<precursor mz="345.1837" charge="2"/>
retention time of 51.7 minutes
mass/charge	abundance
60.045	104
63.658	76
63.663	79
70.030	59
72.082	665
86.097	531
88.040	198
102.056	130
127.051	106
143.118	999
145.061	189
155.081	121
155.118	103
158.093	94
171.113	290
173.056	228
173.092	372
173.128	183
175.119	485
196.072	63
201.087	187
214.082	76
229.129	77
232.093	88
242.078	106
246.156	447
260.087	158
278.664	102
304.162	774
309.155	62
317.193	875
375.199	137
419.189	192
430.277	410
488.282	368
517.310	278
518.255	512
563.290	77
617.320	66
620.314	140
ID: DGSLAAR, 0.99
Molecular formula: C27H48N10O11; Theoretical neutral mass: 688.3504 Da; Share of listed intensity explained: 43%; Cleavages seen: 5 of 6; Precursor neutral mass: 688.353 Da
What each peak is: 317.193 -> y3 | 86.097 -> Imm-L/I | 175.119 -> y1 | 246.156 -> y2 | 430.277 -> y4 | 517.310 -> y5 | 173.056 -> b2 | 88.040 -> a1 | 145.061 -> a2 | 260.087 -> b3 | 242.078 -> b3-H2O | 60.045 -> Imm-S | 278.664 -> y6-H2O++ | 158.093 -> y1-NH3 | 232.093 -> a3 | 229.129 -> y2-NH3

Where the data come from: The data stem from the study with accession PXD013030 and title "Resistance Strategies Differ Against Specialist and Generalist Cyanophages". Recorded for this sample: organism: Synechococcus; treatment: cyanophage infection. Cleavage enzyme: trypsin. Spectra were recorded on Q Exactive using HCD fragmentation.